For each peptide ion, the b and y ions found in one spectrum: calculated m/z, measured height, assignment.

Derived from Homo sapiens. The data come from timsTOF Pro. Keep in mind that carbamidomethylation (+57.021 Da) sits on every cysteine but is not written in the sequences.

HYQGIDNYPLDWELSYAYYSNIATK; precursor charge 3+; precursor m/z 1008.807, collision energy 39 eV
(1316.591, 408) = b11+|(1088.480, 425) = b9+|(1030.520, 758) = y9+|(991.427, 616) = b8+|(959.483, 774) = y8+|(872.902, 516) = b14++
(828.363, 999) = b7+|(816.360, 916) = b13++|(796.420, 166) = y7+|(633.357, 766) = y6+|(599.294, 441) = b5+|(597.295, 874) = y10++
(546.325, 824) = y5+|(319.198, 691) = y3+

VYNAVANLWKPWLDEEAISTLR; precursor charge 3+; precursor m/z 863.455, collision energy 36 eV
(1557.827, 126) = y13+|(1555.842, 163) = b13+|(1442.758, 290) = b12+|(1429.732, 249) = y12+|(1163.613, 564) = y20++|(1159.626, 193) = b10+
(1146.600, 256) = y10+|(1106.592, 275) = y19++|(1071.073, 453) = y18++|(1057.041, 252) = b18++|(1033.516, 449) = y9+|(1031.531, 371) = b9+
(1021.539, 650) = y17++|(1000.499, 523) = b17++|(986.020, 316) = y16++|(928.999, 479) = y15++|(918.489, 617) = y8+|(900.459, 189) = b15++
(872.457, 290) = y14++|(845.452, 208) = b8+|(789.446, 769) = y7+|(779.417, 713) = y13++|(732.367, 386) = b7+|(721.883, 345) = b12++
(715.370, 527) = y12++|(660.404, 591) = y6+|(628.843, 260) = b11++|(618.325, 182) = b6+|(589.367, 364) = y5+|(547.287, 999) = b5+
(476.283, 490) = y4+|(448.219, 197) = b4+|(389.251, 149) = y3+|(377.182, 375) = b3+|(263.139, 342) = b2+

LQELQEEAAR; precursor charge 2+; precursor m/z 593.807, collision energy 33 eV
(1073.522, 632) = y9+|(945.464, 796) = y8+|(816.421, 999) = y7+|(741.378, 382) = b6+|(703.337, 375) = y6+|(446.236, 562) = y4+
(371.193, 983) = b3+

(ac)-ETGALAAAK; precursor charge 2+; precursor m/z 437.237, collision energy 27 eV
(702.414, 543) = y8+|(473.308, 751) = y5+|(360.224, 999) = y4+|(330.130, 839) = b3+|(289.187, 703) = y3+|(218.150, 855) = y2+

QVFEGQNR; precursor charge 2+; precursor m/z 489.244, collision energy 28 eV
(849.421, 173) = y7+|(803.368, 37) = b7+|(750.353, 999) = y6+|(689.325, 46) = b6+|(603.284, 439) = y5+|(504.245, 64) = b4+
(474.242, 449) = y4+|(417.220, 141) = y3+|(289.162, 46) = y2+

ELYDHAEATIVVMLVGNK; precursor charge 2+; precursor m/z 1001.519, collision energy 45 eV
(1344.755, 60) = y13+|(1341.668, 589) = b12+|(1273.718, 734) = y12+|(1242.600, 503) = b11+|(1144.676, 536) = y11+|(1030.448, 232) = b9+
(859.507, 284) = y8+|(858.363, 741) = b7+|(760.439, 212) = y7+|(729.320, 410) = b6+|(661.370, 556) = y6+|(658.283, 787) = b5+
(530.330, 522) = y5+|(521.224, 364) = b4+|(417.246, 800) = y4+|(318.177, 999) = y3+|(243.134, 754) = b2+

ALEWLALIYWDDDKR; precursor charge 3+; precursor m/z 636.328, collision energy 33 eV
(1294.643, 356) = y10+|(997.437, 306) = y7+|(834.374, 336) = y6+|(684.372, 271) = b6+|(648.295, 497) = y5+|(613.334, 999) = b5+
(612.306, 457) = y9++|(533.268, 407) = y4+|(500.250, 336) = b4+|(418.241, 412) = y3+